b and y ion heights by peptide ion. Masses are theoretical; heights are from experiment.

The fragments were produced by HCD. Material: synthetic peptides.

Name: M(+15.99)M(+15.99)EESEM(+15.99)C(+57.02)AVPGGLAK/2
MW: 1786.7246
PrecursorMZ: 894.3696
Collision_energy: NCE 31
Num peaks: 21
147.113 27 y1
218.150 49 y2
295.078 128 b2
331.234 15 y3
388.255 27 y4
424.121 55 b3
445.277 48 y5
542.330 999 y6
553.163 69 b4
640.195 14 b5
641.398 59 y7
712.435 24 y8
769.238 10 b6
872.466 48 y9
916.273 10 b7
1147.341 19 b9
1148.544 21 y11
1235.576 42 y12
1246.409 24 b10
1364.618 31 y13
1493.661 19 y14

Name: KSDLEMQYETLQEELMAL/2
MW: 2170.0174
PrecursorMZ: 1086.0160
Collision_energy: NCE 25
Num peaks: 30
132.102 10 y1
203.139 68 y2
216.134 10 b2
331.161 22 b3
334.180 170 y3
444.245 56 b4
447.264 63 y4
573.288 142 b5
576.306 33 y5
613.274 20 b10 2+
669.816 23 b11 2+
704.328 140 b6
705.349 52 y6
733.845 123 b12 2+
798.367 281 b13 2+
832.387 196 b7
833.407 99 y7
862.888 999 b14 2+
919.430 735 b15 2+
984.950 282 b16 2+
995.450 121 b8
1020.469 269 b17 2+
1047.539 14 y9
1124.493 119 b9
1176.582 9 y10
1225.541 53 b10
1338.625 105 b11
1339.645 39 y11
1466.683 31 b12
1467.704 16 y12

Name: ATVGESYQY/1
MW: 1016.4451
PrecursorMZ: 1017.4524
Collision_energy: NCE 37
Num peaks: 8
173.092 999 b2
182.081 436 y1
272.160 85 b3
310.140 546 y2
329.182 574 b4
458.225 200 b5
473.203 182 y3
545.257 160 b6

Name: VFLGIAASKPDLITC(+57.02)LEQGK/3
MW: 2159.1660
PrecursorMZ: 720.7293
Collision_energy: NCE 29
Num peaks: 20
147.113 160 y1
204.134 111 y2
247.144 999 b2
332.193 115 y3
360.228 149 b3
417.250 238 b4
461.235 98 y4
530.334 112 b5
574.320 96 y5
637.326 131 y11 2+
701.374 136 y12 2+
734.350 128 y6
744.890 135 y13 2+
780.409 317 y14 2+
815.927 847 y15 2+
835.398 334 y7
872.469 213 y16 2+
900.980 816 y17 2+
957.522 592 y18 2+
1273.646 415 y11

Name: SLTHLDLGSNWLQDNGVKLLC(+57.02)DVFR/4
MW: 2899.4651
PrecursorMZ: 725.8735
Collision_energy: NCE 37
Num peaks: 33
175.119 262 y1
201.123 184 b2
322.187 182 y2
334.174 28 b6 2+
348.660 34 y5 2+
421.256 618 y3
439.230 317 b4
525.792 267 y8 2+
536.283 277 y4
552.314 329 b5
575.326 75 y9 2+
603.837 133 y10 2+
612.804 103 b11 2+
660.858 386 y11 2+
667.341 618 b6
696.313 785 y5
718.372 465 y12 2+
780.425 392 b7
782.401 676 y13 2+
809.397 999 y6
821.421 76 y21 3+
837.446 288 b8
838.943 579 y14 2+
922.482 942 y7
924.479 354 b9
931.983 125 y15 2+
1038.521 526 b10
1050.576 856 y8
1149.645 85 y9
1206.666 135 y10
1224.601 173 b11
1320.709 117 y11
1435.736 100 y12

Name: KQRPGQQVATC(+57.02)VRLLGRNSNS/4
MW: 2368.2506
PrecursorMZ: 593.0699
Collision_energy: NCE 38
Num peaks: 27
106.050 78 y1
220.093 24 y2
257.161 20 b2
348.201 130 b6 2+
412.230 94 b7 2+
413.262 40 b3
430.733 35 y8 2+
461.764 44 b8 2+
508.783 28 y9 2+
547.807 20 b10 2+
558.318 51 y10 2+
627.822 20 b11 2+
634.290 59 y6
638.333 95 y11 2+
650.371 28 b17 3+
653.006 28 y18 3+
688.857 322 y12 2+
705.040 262 y19 3+
724.375 921 y13 2+
747.374 112 y7
747.726 999 y20 3+
773.910 416 y14 2+
823.453 34 b7
837.939 186 y15 2+
860.458 65 y8
930.479 39 y17 2+
979.005 99 y18 2+

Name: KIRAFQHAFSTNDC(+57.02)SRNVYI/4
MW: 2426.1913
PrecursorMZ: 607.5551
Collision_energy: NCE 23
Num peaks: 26
132.102 178 y1
295.165 114 y2
441.259 19 b7 2+
456.224 3 y7 2+
467.918 5 b12 3+
476.777 46 b8 2+
506.260 36 b13 3+
513.737 3 y8 2+
550.312 31 b9 2+
559.604 3 b14 3+
593.828 13 b10 2+
640.648 14 b16 3+
644.352 14 b11 2+
664.378 6 y5
678.662 317 b17 3+
701.373 25 b12 2+
711.685 999 b18 3+
751.410 21 y6
758.886 30 b13 2+
766.039 328 b19 3+
767.039 51 y19 3+
838.902 4 b14 2+
911.440 8 y7
1017.490 14 b17 2+
1026.467 3 y8
1067.024 21 b18 2+